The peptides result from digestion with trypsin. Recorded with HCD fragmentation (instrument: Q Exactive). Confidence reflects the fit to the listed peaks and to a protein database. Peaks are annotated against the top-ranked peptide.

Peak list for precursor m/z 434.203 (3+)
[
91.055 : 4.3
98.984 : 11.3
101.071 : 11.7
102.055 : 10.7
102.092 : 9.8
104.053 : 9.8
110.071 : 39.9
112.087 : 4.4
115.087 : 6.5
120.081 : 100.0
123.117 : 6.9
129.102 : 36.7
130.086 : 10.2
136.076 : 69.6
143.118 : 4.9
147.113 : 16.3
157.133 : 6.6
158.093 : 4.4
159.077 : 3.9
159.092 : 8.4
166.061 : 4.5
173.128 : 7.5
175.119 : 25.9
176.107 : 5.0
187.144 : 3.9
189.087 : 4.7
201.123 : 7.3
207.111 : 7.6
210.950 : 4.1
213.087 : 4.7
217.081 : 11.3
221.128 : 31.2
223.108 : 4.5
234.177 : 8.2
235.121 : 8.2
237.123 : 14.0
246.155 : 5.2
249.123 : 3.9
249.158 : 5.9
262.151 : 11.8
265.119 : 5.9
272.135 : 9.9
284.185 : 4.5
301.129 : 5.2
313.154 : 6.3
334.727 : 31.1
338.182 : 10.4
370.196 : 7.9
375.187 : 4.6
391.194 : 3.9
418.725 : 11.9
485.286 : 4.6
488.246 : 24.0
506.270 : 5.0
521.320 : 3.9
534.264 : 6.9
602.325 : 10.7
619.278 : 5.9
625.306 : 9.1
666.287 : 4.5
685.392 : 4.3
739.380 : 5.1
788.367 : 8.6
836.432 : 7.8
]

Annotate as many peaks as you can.
175.119	y1
262.151	y2
391.194	y3
488.246	y4
625.306	y5
313.154	y5^2
788.367	y6
249.123	b2
158.093	y1-17
221.128	a2
189.087	internal-ES-28
217.081	internal-ES
235.121	internal-HP
237.123	internal-TY-28
265.119	internal-TY
301.129	internal-YH
102.055	E immonium
110.071	H immonium
112.087	R-17 immonium
120.081	F immonium
136.076	Y immonium

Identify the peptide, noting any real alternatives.
TFTYYHPESR (firm)